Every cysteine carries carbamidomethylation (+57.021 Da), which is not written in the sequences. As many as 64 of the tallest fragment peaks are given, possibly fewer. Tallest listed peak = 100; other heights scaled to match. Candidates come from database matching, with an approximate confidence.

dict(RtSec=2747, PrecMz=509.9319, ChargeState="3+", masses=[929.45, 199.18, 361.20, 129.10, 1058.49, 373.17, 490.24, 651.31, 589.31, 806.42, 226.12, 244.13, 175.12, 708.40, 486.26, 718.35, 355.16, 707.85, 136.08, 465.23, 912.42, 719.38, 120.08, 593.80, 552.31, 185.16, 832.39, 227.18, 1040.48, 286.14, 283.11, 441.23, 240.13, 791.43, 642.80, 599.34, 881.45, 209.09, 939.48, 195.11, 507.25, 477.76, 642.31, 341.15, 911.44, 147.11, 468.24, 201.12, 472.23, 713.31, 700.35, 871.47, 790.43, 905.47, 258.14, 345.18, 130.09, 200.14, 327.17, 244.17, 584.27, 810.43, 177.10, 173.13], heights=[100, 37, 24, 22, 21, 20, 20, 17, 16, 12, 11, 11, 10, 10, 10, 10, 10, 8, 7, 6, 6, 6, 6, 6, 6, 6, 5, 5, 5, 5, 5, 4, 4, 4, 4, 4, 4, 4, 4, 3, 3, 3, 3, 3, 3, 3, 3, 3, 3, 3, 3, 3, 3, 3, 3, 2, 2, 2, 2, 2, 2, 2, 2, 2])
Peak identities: 175.12: y1; 361.20: y2; 490.24: y3; 589.31: y4; 718.35: y5; 832.39: y6; 929.45: y7; 465.23: y7^2; 1058.49: y8; 593.80: y9^2; 651.31: y10^2; 707.85: y11^2; 227.18: b2; 599.34: b5; 810.43: b7; 939.48: b8; 472.23: y3-H2O; 700.35: y5-H2O; 911.44: y7-H2O; 912.42: y7-NH3; 1040.48: y8-H2O; 642.31: y10-H2O^2; 642.80: y10-NH3^2; 199.18: a2; 240.13: int. KE-H2O; 244.13: int. DK; 258.14: int. KE; 341.15: int. EPN; 355.16: int. DKE-H2O; 373.17: int. DKE; 486.26: int. IDKE
Candidate sequences: {"LIDKEPNEVEWR": 0.99}
Chemical formula: C68H106N18O22
Calculated monoisotopic mass: 1526.7729 Da
Error: +0.6 ppm
Observed mass: 1526.774 Da
Stretches of unproven order: none

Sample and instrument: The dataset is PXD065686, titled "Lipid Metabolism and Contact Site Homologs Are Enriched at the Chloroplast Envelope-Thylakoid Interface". The specimen is from Lathyrus oleraceus. Conditions of this sample: material: chloroplast membrane fraction; extract: sucrose gradient membrane fraction, in-gel tryptic digest. enzyme=trypsin. The mass spectrometer used for acquisition was Orbitrap Eclipse.